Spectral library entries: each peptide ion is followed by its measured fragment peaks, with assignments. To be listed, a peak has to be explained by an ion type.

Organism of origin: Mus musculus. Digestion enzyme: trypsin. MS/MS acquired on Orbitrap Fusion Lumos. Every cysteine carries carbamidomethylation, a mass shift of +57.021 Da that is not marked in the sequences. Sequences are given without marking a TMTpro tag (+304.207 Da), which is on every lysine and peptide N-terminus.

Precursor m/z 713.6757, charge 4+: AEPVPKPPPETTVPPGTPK
#1 155.083 8% int. PG
#2 256.131 8% int. PGT
#3 274.691 14% y2++
#4 305.216 15% tag ion
#5 316.211 10% y3-H2O++
#6 353.185 12% int. PPGT
#7 376.252 13% b1
#8 393.254 8% y5-H2O++
#9 402.252 8% y5++
#10 402.755 8% y5++ 13C
#11 421.211 7% int. PPPE
#12 441.774 11% y6-H2O++
#13 450.780 88% y6++
#14 505.299 39% b2
#15 530.365 14% y2-H2O
#16 548.374 72% y2
#17 615.891 100% b6++
#18 673.423 13% a4
#19 701.419 36% b4
#20 706.446 12% y4
#21 726.485 9% int. PVPK
#22 803.499 20% y5
#23 900.554 28% y6
#24 918.024 7% b12-H2O++
#25 1230.780 13% b6
Match probability: 99%

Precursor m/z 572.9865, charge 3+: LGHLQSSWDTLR
#1 101.072 5% imm. Q
#2 110.072 100% imm. H
#3 158.094 5% y1-NH3
#4 159.093 7% imm. W
#5 167.094 3% int. GH-CO
#6 175.120 22% y1
#7 195.089 4% int. GH
#8 242.153 3% int. LQ
#9 305.216 7% tag ion
#10 306.695 27% b3++
#11 363.237 3% b4++
#12 389.253 21% y3
#13 390.310 4% a1
#14 418.303 18% b1
#15 427.267 3% b5++
#16 475.322 61% b2
#17 504.280 6% y4
#18 584.389 14% a3
#19 612.382 25% b3
#20 690.358 5% y5
#21 725.469 4% b4
#22 777.394 7% y6
#23 864.425 25% y7
#24 974.467 5% y8-H2O
#25 975.460 12% y8-NH3
#26 992.483 17% y8
#27 1105.564 10% y9
Match probability: 99%